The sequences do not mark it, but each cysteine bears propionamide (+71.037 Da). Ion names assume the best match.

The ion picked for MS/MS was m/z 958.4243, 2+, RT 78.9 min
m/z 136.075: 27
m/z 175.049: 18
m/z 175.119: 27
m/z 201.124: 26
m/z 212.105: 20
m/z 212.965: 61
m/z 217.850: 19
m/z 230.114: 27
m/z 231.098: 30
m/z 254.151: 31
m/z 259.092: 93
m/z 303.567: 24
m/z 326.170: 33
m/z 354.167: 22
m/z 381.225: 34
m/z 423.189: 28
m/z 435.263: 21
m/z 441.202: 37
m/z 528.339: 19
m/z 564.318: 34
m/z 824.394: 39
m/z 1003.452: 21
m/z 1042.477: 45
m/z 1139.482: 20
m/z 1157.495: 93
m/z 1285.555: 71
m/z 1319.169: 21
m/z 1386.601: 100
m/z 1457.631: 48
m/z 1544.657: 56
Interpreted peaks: 175.119 y1 +R, 564.318 y4 +EIF, 824.394 y6 +ME, 1042.477 y8 +SM, 1157.495 y9 +D, 1285.555 y10 +Q, 1386.601 y11 +T, 1457.631 y12 +A, 1544.657 y13 +S, 259.092 b2 +EE, 1139.482 y9-H2O, 354.167 b3-H2O, 441.202 b4-H2O, 231.098 a2, 201.124 IS internal, 230.114 TQ internal
Possible sequences:
1. EEISATQDSMMEEIFR (confidence 99%)
Elemental formula: C79H126N20O31S2
Theoretical neutral mass: 1914.8339 Da
Intensity explained: 67%
Protein's organism: Bos taurus
Precursor neutral mass: 1914.834 Da

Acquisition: The sample derives from Bos taurus. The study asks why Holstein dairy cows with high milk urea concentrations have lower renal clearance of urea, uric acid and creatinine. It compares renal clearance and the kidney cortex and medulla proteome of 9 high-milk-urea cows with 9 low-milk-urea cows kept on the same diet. Digestion enzyme: trypsin. Acquisition was done on Q Exactive HF.